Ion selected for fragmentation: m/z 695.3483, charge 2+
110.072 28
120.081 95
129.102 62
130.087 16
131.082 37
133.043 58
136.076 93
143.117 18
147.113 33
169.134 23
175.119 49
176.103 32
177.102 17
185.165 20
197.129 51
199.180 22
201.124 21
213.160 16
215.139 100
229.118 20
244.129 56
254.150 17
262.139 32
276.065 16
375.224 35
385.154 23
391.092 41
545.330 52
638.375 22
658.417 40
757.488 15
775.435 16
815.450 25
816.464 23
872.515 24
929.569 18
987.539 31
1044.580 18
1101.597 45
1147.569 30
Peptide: EIC[Carbamidomethyl]DDVLGLLDK
Confidence: very high, 99%
Mods: carbamidomethylation on C3
Molecular formula: C59H100N14O22S
Monoisotopic mass: 1388.6857 Da
Mass error: -2.6 ppm
Intensity explained: 47%
Backbone bonds with an ion: 9 of 11
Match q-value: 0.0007
Order not fixed by the main ion series: E1-I2, G8-L9
Explained peaks:
110.072 28 unknown
120.081 95 unknown
129.102 62 y1-H2O
130.087 16 y1-NH3
131.082 37 unknown
133.043 58 imm C(cam)
136.076 93 unknown
143.117 18 unknown
147.113 33 y1
169.134 23 unknown
175.119 49 unknown
176.103 32 unknown
177.102 17 unknown
185.165 20 unknown
197.129 51 unknown
199.180 22 unknown
201.124 21 unknown
213.160 16 unknown
215.139 100 a2
229.118 20 unknown
244.129 56 y2-H2O
254.150 17 unknown
262.139 32 y2
276.065 16 unknown
375.224 35 y3
385.154 23 b3-H2O
391.092 41 internal C[Carbamidomethyl]DD
545.330 52 y5
638.375 22 unknown
658.417 40 y6
757.488 15 y7
775.435 16 unknown
815.450 25 unknown
816.464 23 unknown
872.515 24 y8
929.569 18 unknown
987.539 31 y9
1044.580 18 unknown
1101.597 45 unknown
1147.569 30 y10

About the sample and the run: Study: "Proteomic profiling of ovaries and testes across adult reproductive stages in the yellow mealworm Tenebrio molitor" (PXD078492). Species sampled: Tenebrio molitor. Conditions of this sample: material: ovary; time: 1 days post-eclosion. Enzyme: trypsin. Data were collected with HCD fragmentation on Q Exactive HF.